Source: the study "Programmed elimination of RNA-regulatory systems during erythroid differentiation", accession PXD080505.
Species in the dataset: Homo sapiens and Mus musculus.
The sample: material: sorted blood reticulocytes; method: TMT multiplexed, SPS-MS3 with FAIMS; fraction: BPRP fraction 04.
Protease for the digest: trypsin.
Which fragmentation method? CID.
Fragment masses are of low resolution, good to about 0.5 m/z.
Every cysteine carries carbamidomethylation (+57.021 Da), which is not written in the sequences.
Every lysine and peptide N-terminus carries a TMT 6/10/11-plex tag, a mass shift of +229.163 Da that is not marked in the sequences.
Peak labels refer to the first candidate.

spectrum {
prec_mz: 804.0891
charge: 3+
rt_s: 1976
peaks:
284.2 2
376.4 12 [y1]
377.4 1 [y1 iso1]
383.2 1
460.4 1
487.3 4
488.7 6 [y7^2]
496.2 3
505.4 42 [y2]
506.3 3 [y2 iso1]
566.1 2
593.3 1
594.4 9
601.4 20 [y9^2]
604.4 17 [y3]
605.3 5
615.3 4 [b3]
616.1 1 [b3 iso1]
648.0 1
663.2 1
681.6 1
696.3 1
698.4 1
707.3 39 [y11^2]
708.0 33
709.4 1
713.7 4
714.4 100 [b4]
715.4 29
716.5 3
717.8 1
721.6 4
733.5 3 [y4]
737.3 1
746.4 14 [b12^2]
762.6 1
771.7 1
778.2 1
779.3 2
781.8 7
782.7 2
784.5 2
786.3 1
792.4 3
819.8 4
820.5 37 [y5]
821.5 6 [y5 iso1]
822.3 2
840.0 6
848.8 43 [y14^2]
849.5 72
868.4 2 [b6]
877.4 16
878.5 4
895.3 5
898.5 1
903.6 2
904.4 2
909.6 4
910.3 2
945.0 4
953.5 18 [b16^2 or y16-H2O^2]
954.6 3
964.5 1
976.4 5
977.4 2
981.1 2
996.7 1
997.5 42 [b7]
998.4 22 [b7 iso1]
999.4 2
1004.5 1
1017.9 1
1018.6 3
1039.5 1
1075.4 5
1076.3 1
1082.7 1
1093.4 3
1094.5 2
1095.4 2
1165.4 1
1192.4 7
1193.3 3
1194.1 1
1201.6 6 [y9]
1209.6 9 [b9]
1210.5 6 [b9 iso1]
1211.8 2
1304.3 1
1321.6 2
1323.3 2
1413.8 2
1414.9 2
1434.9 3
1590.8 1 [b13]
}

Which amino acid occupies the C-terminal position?
Lysine [K].

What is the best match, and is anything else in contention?
QEQVPGEPDPQGVSEVEK, probability 99%